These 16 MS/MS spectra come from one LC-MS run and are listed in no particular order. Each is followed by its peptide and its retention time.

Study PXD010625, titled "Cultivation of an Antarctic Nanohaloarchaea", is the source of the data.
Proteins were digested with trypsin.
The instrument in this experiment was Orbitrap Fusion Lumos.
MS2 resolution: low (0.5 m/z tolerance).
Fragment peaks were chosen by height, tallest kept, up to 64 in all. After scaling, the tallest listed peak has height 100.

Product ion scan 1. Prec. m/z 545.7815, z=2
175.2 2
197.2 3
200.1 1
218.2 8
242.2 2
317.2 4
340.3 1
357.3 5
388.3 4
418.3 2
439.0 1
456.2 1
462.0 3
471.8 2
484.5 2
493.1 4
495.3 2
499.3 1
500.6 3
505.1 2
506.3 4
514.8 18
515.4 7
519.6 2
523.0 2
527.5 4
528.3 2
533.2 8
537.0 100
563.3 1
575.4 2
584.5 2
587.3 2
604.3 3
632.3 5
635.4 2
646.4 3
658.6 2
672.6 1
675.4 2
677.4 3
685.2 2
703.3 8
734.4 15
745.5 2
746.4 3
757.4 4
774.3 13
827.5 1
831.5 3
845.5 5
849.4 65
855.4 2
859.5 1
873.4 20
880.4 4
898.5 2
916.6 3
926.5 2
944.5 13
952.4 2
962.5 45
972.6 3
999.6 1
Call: KIDGC(cam)EAVAK 99%
Assigned peaks:
| m/z | ion |
|---|---|
| 218.2 | y2 |
| 242.2 | b2 |
| 317.2 | y3 |
| 357.3 | b3 |
| 388.3 | y4 |
| 537.0 | prec-H2O 2+ |
| 675.4 | a6 |
| 677.4 | y6 |
| 703.3 | b6 |
| 734.4 | y7 |
| 746.4 | a7 |
| 757.4 | b7-NH3 |
| 774.3 | b7 |
| 831.5 | y8-H2O |
| 845.5 | a8 |
| 849.4 | y8 |
| 855.4 | b8-H2O |
| 873.4 | b8 |
| 944.5 | b9 |
| 962.5 | y9 |
Recorded at 20.7 min

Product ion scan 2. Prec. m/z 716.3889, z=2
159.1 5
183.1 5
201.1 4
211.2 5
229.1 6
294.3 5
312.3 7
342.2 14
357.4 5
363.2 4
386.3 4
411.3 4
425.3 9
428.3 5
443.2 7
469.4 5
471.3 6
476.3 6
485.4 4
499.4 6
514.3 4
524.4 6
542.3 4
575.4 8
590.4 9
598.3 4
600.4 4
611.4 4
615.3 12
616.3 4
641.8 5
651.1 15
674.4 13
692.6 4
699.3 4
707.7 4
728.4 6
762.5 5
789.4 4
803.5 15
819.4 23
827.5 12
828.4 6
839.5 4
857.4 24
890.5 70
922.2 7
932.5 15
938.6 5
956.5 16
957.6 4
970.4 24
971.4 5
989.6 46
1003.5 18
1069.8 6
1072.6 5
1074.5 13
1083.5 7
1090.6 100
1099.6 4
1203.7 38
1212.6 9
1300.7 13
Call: MPITVSEVVLMGR 99%
Assigned peaks:
| m/z | ion |
|---|---|
| 201.1 | a2 |
| 211.2 | b2-H2O |
| 229.1 | b2 |
| 342.2 | b3 |
| 363.2 | y3 |
| 425.3 | b4-H2O |
| 443.2 | b4 |
| 476.3 | y4 |
| 514.3 | a5 |
| 524.4 | b5-H2O |
| 542.3 | b5 |
| 575.4 | y5 |
| 611.4 | b6-H2O |
| 651.1 | y12 2+ |
| 674.4 | y6 |
| 803.5 | y7 |
| 839.5 | b8-H2O |
| 857.4 | b8 |
| 890.5 | y8 |
| 938.6 | b9-H2O |
| 956.5 | b9 |
| 957.6 | b9 isotope |
| 989.6 | y9 |
| 1069.8 | b10 |
| 1072.6 | y10-H2O |
| 1090.6 | y10 |
| 1203.7 | y11 |
| 1300.7 | y12 |
Recorded at 38.0 min

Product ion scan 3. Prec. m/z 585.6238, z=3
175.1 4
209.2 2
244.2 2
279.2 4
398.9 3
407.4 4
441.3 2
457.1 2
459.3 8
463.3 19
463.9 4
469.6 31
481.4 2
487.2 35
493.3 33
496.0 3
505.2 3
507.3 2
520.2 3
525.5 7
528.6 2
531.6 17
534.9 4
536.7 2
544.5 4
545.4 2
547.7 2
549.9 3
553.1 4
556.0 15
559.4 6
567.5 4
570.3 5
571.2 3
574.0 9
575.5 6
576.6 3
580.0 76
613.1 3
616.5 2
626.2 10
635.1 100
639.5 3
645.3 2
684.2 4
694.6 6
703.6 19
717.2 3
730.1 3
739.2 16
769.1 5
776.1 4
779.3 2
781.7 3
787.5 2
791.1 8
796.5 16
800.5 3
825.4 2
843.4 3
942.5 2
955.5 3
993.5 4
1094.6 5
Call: YDAHTGPTVPNRGVDR 99%
Assigned peaks:
| m/z | ion |
|---|---|
| 175.1 | y1 |
| 279.2 | b2 |
| 469.6 | y13 3+ |
| 487.2 | b4 |
| 493.3 | y14 3+ |
| 507.3 | y9 2+ |
| 531.6 | y15 3+ |
| 556.0 | y10 2+ |
| 570.3 | b5-H2O |
| 580.0 | prec-H2O 3+ |
| 626.2 | y12-H2O 2+ or y12-NH3 2+ |
| 635.1 | y12 2+ |
| 645.3 | b6 |
| 703.6 | y13 2+ |
| 739.2 | y14 2+ |
| 791.1 | b15 2+ |
| 796.5 | y15 2+ or y7-NH3 |
| 843.4 | b8 |
| 942.5 | b9 |
Recorded at 22.5 min

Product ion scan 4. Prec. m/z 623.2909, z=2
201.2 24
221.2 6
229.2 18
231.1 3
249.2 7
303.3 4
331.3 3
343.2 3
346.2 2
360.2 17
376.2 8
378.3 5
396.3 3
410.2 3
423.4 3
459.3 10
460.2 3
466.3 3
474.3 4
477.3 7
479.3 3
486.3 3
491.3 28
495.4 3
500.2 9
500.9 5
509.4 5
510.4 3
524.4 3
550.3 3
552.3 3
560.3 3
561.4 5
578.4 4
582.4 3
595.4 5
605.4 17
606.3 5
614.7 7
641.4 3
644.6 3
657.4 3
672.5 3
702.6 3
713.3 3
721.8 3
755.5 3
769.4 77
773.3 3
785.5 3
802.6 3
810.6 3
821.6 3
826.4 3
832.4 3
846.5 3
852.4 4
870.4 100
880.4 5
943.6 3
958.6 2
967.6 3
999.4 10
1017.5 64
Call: DLFTFMMGGAR 99%
Assigned peaks:
| m/z | ion |
|---|---|
| 201.2 | a2 |
| 229.2 | b2 |
| 343.2 | y4-NH3 |
| 360.2 | y4 |
| 376.2 | b3 |
| 459.3 | b4-H2O |
| 460.2 | b4-H2O isotope |
| 474.3 | y5-NH3 |
| 477.3 | b4 |
| 491.3 | y5 |
| 500.2 | y9-H2O 2+ |
| 605.4 | y6-NH3 |
| 769.4 | y7 |
| 852.4 | y8-H2O |
| 870.4 | y8 |
| 999.4 | y9-H2O |
| 1017.5 | y9 |
Recorded at 42.9 min

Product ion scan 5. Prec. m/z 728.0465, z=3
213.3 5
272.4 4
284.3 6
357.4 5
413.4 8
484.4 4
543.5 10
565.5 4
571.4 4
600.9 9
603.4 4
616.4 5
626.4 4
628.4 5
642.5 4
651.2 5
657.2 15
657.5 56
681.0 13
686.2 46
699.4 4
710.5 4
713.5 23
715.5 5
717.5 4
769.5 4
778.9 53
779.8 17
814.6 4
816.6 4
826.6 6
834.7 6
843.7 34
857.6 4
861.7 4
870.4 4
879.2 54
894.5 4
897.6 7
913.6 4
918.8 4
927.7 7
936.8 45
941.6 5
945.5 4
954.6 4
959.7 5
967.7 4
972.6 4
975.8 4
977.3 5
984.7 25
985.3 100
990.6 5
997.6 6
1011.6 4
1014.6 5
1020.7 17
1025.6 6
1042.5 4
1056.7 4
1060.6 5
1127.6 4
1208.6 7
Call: AAAPDAEWGLASEALADLRVR 99%
Assigned peaks:
| m/z | ion |
|---|---|
| 413.4 | y3-NH3 |
| 543.5 | y4 |
| 565.5 | y10 2+ |
| 600.9 | y11 2+ |
| 657.5 | y12 2+ |
| 681.0 | y19 3+ |
| 686.2 | y13 2+ |
| 778.9 | y14 2+ |
| 843.7 | y15 2+ |
| 879.2 | y16 2+ |
| 913.6 | y8 |
| 936.8 | y17 2+ |
| 985.3 | y18 2+ |
| 1020.7 | y19 2+ |
| 1042.5 | y9 |
Recorded at 40.2 min

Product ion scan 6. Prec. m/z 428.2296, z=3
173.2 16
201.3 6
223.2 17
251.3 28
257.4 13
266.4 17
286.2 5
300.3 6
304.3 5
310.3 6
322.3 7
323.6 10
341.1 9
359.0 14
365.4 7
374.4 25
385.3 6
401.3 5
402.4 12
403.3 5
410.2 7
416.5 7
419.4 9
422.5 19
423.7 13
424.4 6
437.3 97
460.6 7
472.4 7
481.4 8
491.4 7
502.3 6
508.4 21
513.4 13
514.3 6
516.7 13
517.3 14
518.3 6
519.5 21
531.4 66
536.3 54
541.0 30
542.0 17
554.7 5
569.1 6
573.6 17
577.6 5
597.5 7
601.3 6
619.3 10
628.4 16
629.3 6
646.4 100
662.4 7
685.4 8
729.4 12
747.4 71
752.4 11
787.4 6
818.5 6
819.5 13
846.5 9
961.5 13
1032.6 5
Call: HLADVTDERVK 99%
Assigned peaks:
| m/z | ion |
|---|---|
| 223.2 | a2 |
| 251.3 | b2 |
| 266.4 | y4 2+ |
| 304.3 | b3-H2O |
| 310.3 | b6-H2O 2+ |
| 322.3 | b3 |
| 323.6 | y5 2+ |
| 374.4 | y6 2+ |
| 385.3 | y3-NH3 |
| 402.4 | y3 |
| 422.5 | prec-H2O 3+ |
| 437.3 | b4 |
| 472.4 | y8-H2O 2+ |
| 481.4 | y8 2+ |
| 513.4 | y4-H2O |
| 516.7 | y9 2+ |
| 519.5 | b9 2+ |
| 531.4 | y4 |
| 536.3 | b5 |
| 569.1 | b10 2+ |
| 573.6 | y10 2+ |
| 619.3 | b6-H2O |
| 628.4 | y5-H2O |
| 646.4 | y5 |
| 747.4 | y6 |
| 752.4 | b7 |
| 846.5 | y7 |
| 961.5 | y8 |
| 1032.6 | y9 |
Recorded at 22.4 min

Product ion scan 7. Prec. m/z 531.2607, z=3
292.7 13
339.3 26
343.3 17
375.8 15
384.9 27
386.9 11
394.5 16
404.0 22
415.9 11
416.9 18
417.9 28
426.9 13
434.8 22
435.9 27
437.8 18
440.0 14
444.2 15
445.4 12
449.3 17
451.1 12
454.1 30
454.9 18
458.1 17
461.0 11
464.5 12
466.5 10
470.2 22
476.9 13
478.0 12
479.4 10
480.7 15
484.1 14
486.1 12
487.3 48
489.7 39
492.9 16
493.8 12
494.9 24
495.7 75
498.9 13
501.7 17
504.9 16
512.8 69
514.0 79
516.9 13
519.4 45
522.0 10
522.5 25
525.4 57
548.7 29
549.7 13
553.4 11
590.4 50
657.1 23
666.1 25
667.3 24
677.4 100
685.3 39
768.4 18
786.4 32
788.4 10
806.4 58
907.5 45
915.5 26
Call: GSRGEPTTESGETKR 99%
Assigned peaks:
| m/z | ion |
|---|---|
| 292.7 | b6 2+ |
| 343.3 | b7 2+ |
| 404.0 | y7 2+ |
| 470.2 | b5-NH3 |
| 487.3 | b5 |
| 501.7 | b10 2+ |
| 504.9 | y9 2+ |
| 525.4 | prec-H2O 3+ |
| 553.4 | y10 2+ |
| 590.4 | y5 |
| 677.4 | y6 |
| 685.3 | b7 |
| 786.4 | b8 |
| 806.4 | y7 |
| 907.5 | y8 |
| 915.5 | b9 |
Recorded at 17.8 min

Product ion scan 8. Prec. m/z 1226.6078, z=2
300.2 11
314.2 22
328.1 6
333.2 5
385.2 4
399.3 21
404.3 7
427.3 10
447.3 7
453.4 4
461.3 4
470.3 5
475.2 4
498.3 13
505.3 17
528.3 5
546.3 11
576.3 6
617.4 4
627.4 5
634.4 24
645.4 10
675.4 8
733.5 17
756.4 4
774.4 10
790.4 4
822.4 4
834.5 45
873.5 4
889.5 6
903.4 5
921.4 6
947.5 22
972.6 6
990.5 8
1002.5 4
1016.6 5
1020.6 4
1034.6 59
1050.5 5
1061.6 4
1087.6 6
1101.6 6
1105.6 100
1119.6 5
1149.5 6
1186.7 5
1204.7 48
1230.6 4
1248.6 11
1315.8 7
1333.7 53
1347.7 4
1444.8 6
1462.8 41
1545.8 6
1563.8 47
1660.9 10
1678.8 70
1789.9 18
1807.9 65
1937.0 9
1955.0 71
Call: VVDLAFEDTEEVASLTVETATGR 99%
Assigned peaks:
| m/z | ion |
|---|---|
| 314.2 | b3 |
| 333.2 | y3 |
| 399.3 | a4 |
| 404.3 | y4 |
| 427.3 | b4 |
| 470.3 | a5 |
| 498.3 | b5 |
| 505.3 | y5 |
| 627.4 | b6-H2O |
| 634.4 | y6 |
| 645.4 | b6 |
| 733.5 | y7 |
| 756.4 | b7-H2O |
| 774.4 | b7 |
| 834.5 | y8 |
| 889.5 | b8 |
| 947.5 | y9 |
| 972.6 | b9-H2O |
| 990.5 | b9 |
| 1016.6 | y10-H2O |
| 1034.6 | y10 |
| 1087.6 | y11-H2O |
| 1101.6 | b10-H2O |
| 1105.6 | y11 |
| 1119.6 | b10 |
| 1186.7 | y12-H2O |
| 1204.7 | y12 |
| 1230.6 | b11-H2O |
| 1248.6 | b11 |
| 1315.8 | y13-H2O |
| 1333.7 | y13 |
| 1347.7 | b12 |
| 1444.8 | y14-H2O |
| 1462.8 | y14 |
| 1545.8 | y15-H2O |
| 1563.8 | y15 |
| 1660.9 | y16-H2O |
| 1678.8 | y16 |
| 1789.9 | y17-H2O |
| 1807.9 | y17 |
| 1937.0 | y18-H2O |
| 1955.0 | y18 |
Recorded at 41.9 min

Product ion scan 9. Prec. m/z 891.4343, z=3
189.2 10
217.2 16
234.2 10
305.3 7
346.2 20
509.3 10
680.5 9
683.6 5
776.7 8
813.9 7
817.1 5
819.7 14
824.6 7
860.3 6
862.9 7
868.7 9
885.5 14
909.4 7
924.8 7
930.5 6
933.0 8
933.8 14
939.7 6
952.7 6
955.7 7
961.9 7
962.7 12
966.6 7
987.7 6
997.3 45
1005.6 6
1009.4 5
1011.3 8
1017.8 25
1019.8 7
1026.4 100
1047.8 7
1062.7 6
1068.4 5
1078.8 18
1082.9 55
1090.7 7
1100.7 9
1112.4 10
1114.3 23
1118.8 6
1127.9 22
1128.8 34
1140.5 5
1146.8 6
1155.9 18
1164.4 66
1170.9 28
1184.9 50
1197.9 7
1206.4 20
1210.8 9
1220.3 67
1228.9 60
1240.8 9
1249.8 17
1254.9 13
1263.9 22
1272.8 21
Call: SEEYIGEWLAEREREDYVIASK 99%
Assigned peaks:
| m/z | ion |
|---|---|
| 189.2 | a2 |
| 217.2 | b2 or y2-NH3 |
| 234.2 | y2 |
| 305.3 | y3 |
| 346.2 | b3 |
| 509.3 | b4 |
| 680.5 | y6 |
| 683.6 | y11 2+ |
| 776.7 | y19 3+ |
| 819.7 | y20 3+ |
| 885.5 | prec-H2O 3+ |
| 930.5 | b15-H2O 2+ |
| 933.0 | y15 2+ |
| 939.7 | b15 2+ |
| 997.3 | b16 2+ or y16 2+ |
| 1026.4 | y17 2+ |
| 1062.7 | y9-H2O |
| 1078.8 | b17 2+ |
| 1082.9 | y18 2+ |
| 1127.9 | b18 2+ |
| 1164.4 | y19 2+ |
| 1184.9 | b19 2+ |
| 1220.3 | b20 2+ |
| 1228.9 | y20 2+ |
| 1263.9 | b21 2+ |
Recorded at 34.9 min

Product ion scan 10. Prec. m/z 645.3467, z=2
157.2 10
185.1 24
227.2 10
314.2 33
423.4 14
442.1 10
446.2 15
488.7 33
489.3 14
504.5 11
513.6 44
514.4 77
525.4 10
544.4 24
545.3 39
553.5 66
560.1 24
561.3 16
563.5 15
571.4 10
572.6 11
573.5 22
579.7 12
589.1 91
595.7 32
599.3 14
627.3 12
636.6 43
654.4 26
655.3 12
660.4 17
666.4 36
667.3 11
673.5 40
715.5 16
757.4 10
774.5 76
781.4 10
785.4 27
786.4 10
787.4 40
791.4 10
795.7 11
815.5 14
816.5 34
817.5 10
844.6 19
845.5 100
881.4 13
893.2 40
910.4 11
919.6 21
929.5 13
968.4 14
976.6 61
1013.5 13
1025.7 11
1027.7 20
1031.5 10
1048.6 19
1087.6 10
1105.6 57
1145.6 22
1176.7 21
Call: IAEMATKVEAAR 99%
Assigned peaks:
| m/z | ion |
|---|---|
| 157.2 | a2 |
| 185.1 | b2 |
| 314.2 | b3 |
| 446.2 | y4 |
| 488.7 | y9 2+ |
| 545.3 | y5 |
| 553.5 | y10 2+ |
| 589.1 | y11 2+ |
| 599.3 | b6-H2O |
| 636.6 | prec-H2O 2+ |
| 673.5 | y6 |
| 774.5 | y7 |
| 844.6 | b8 |
| 845.5 | y8 |
| 976.6 | y9 |
| 1027.7 | b10-NH3 |
| 1087.6 | y10-H2O or a11 |
| 1105.6 | y10 |
| 1176.7 | y11 |
Recorded at 24.6 min

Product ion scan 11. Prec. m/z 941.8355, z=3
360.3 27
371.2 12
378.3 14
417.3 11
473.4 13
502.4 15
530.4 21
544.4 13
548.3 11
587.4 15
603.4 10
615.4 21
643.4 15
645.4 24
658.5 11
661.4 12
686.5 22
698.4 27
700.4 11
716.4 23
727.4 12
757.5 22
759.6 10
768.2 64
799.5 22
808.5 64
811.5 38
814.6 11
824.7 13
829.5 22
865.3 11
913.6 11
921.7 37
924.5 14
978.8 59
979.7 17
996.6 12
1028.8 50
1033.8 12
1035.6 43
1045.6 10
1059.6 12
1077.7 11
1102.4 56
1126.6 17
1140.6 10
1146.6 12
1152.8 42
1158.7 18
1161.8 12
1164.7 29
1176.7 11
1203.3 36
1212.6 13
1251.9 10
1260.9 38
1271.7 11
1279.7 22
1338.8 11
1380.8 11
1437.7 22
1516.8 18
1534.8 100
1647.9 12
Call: IYTIPVYGLGVLPGTDEGGIYTLNAAR 99%
Assigned peaks:
| m/z | ion |
|---|---|
| 360.3 | b3-H2O |
| 378.3 | b3 |
| 473.4 | b4-H2O |
| 544.4 | y5 |
| 645.4 | y6 |
| 768.2 | y15 2+ |
| 808.5 | y7 |
| 824.7 | y16 2+ |
| 921.7 | y8 |
| 978.8 | y9 or y20-H2O 2+ |
| 1035.6 | y10 |
| 1059.6 | b10-H2O |
| 1077.7 | b10 |
| 1140.6 | b22 2+ |
| 1146.6 | y11-H2O |
| 1158.7 | b11-H2O |
| 1164.7 | y11 |
| 1176.7 | b11 |
| 1271.7 | b12-H2O |
| 1279.7 | y12 |
| 1380.8 | y13 |
| 1437.7 | y14 |
| 1516.8 | y15-H2O |
| 1534.8 | y15 |
| 1647.9 | y16 |
Recorded at 42.2 min

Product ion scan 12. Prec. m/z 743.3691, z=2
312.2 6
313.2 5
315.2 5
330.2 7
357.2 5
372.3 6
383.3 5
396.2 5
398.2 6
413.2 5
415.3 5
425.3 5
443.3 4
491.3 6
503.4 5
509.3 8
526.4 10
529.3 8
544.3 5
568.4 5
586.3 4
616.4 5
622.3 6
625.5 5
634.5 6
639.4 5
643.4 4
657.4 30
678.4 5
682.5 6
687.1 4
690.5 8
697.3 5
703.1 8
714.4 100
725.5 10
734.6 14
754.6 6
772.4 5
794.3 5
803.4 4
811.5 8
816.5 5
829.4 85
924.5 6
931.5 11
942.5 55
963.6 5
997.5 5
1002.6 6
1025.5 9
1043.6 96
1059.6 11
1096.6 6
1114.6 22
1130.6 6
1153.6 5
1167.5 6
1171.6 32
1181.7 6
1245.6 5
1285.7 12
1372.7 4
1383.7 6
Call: LSNGATLDGPGGEAAR 99%
Assigned peaks:
| m/z | ion |
|---|---|
| 315.2 | b3 |
| 372.3 | b4 |
| 425.3 | b5-H2O |
| 443.3 | b5 |
| 503.4 | y5 |
| 526.4 | b6-H2O |
| 544.3 | b6 |
| 586.3 | y13 2+ |
| 643.4 | y14 2+ |
| 657.4 | y7 or b7 |
| 697.3 | y8-NH3 |
| 714.4 | y8 |
| 734.6 | prec-H2O 2+ |
| 754.6 | b8-H2O |
| 772.4 | b8 |
| 811.5 | b9-H2O |
| 829.4 | y9 |
| 924.5 | y10-H2O |
| 942.5 | y10 |
| 1025.5 | y11-H2O |
| 1043.6 | y11 |
| 1096.6 | y12-H2O |
| 1114.6 | y12 |
| 1153.6 | y13-H2O |
| 1171.6 | y13 |
| 1285.7 | y14 |
| 1372.7 | y15 |
Recorded at 24.7 min

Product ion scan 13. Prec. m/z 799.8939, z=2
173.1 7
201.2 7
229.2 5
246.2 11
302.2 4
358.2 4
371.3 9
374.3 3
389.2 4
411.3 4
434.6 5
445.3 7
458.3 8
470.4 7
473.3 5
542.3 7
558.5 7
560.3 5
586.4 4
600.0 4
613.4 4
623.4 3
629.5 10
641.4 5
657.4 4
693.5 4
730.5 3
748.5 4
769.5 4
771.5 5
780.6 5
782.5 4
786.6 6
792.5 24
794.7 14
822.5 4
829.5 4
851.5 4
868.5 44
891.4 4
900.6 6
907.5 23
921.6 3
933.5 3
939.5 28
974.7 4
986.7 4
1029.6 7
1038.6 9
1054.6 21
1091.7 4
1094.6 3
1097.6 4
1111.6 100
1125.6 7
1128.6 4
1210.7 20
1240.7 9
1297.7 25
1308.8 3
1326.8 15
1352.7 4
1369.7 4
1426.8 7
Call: TAESVGFDYALAQAR 99%
Assigned peaks:
| m/z | ion |
|---|---|
| 173.1 | b2 |
| 229.2 | y2-NH3 |
| 246.2 | y2 |
| 302.2 | b3 |
| 371.3 | b4-H2O |
| 374.3 | y3 |
| 389.2 | b4 |
| 445.3 | y4 |
| 470.4 | b5-H2O |
| 558.5 | y5 |
| 629.5 | y6 |
| 792.5 | y7 |
| 907.5 | y8 |
| 1054.6 | y9 |
| 1094.6 | y10-NH3 |
| 1111.6 | y10 |
| 1210.7 | y11 |
| 1297.7 | y12 |
| 1426.8 | y13 |
Recorded at 33.3 min

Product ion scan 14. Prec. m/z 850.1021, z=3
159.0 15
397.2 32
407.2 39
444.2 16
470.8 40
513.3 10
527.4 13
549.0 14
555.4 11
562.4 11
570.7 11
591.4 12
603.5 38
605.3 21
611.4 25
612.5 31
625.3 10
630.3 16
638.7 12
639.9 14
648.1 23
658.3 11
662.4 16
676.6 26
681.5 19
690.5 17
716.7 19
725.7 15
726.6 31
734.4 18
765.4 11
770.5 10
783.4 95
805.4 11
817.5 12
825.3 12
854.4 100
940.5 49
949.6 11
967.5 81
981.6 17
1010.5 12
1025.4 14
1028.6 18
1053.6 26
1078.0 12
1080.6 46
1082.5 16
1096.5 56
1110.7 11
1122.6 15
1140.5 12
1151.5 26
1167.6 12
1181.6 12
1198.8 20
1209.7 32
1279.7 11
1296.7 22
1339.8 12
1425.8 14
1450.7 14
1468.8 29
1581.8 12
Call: GVPAVHEQYDISTAILAGDTLYSK 99%
Assigned peaks:
| m/z | ion |
|---|---|
| 397.2 | y3 |
| 549.0 | b10 2+ |
| 605.3 | b11 2+ |
| 611.4 | y5 |
| 639.9 | b12-H2O 2+ |
| 690.5 | b7 or b13-H2O 2+ |
| 765.4 | y7-H2O |
| 783.4 | y7 |
| 854.4 | y8 |
| 949.6 | y9-H2O |
| 967.5 | y9 |
| 981.6 | b9 |
| 1080.6 | y10 |
| 1096.5 | b10 |
| 1151.5 | y11 |
| 1181.6 | a11 |
| 1209.7 | b11 |
| 1296.7 | b12 |
| 1339.8 | y13 |
| 1450.7 | b14-H2O |
| 1468.8 | b14 |
| 1581.8 | b15 |
Recorded at 36.3 min

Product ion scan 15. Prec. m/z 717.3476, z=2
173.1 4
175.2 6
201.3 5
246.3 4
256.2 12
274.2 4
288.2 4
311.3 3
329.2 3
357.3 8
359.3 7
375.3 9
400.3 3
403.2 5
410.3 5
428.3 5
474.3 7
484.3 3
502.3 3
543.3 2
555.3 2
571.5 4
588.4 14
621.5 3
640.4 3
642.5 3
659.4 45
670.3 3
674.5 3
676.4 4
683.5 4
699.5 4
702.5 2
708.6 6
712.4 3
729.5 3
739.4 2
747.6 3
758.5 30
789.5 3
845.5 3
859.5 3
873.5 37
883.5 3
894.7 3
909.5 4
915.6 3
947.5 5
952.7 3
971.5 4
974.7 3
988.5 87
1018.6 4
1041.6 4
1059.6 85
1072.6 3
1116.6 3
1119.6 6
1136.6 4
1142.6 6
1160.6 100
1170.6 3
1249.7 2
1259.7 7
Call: SSVTADDVANDIAR 99%
Assigned peaks:
| m/z | ion |
|---|---|
| 256.2 | b3-H2O |
| 274.2 | b3 |
| 357.3 | b4-H2O |
| 359.3 | y3 |
| 375.3 | b4 |
| 428.3 | b5-H2O |
| 474.3 | y4 |
| 543.3 | b6-H2O |
| 588.4 | y5 |
| 659.4 | y6 |
| 676.4 | b7 |
| 708.6 | prec-H2O 2+ |
| 758.5 | y7 |
| 873.5 | y8 |
| 971.5 | y9-NH3 |
| 988.5 | y9 |
| 1041.6 | y10-H2O |
| 1059.6 | y10 |
| 1142.6 | y11-H2O |
| 1160.6 | y11 |
| 1170.6 | b12-H2O |
Recorded at 28.8 min

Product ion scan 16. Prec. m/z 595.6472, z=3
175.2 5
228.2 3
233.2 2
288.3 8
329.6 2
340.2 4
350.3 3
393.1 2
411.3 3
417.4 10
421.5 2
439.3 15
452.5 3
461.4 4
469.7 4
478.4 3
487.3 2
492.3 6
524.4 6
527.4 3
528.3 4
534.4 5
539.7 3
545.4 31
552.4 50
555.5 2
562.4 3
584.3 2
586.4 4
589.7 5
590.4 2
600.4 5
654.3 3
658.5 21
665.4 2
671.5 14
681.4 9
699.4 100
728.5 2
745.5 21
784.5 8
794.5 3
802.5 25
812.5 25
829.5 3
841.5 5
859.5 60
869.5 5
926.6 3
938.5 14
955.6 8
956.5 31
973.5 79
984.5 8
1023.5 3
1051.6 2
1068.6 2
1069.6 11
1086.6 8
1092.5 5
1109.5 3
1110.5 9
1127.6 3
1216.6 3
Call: HSDVLFINGGSLQEIR 99%
Assigned peaks:
| m/z | ion |
|---|---|
| 175.2 | y1 |
| 288.3 | y2 |
| 340.2 | b3 |
| 350.3 | b6 2+ |
| 411.3 | a4 |
| 417.4 | y3 |
| 439.3 | b4 |
| 487.3 | y9 2+ |
| 492.3 | b9 2+ |
| 524.4 | a5 |
| 527.4 | y4-H2O |
| 528.3 | y4-NH3 |
| 545.4 | y4 |
| 552.4 | b5 |
| 658.5 | y5 |
| 671.5 | a6 |
| 681.4 | b6-H2O |
| 699.4 | b6 |
| 728.5 | y6-NH3 |
| 745.5 | y6 |
| 794.5 | b7-H2O |
| 802.5 | y7 |
| 812.5 | b7 |
| 841.5 | y8-H2O |
| 859.5 | y8 |
| 926.6 | b8 |
| 956.5 | y9-NH3 |
| 973.5 | y9 |
| 1069.6 | y10-NH3 |
| 1086.6 | y10 |
| 1110.5 | b11-NH3 |
| 1127.6 | b11 |
Recorded at 33.7 min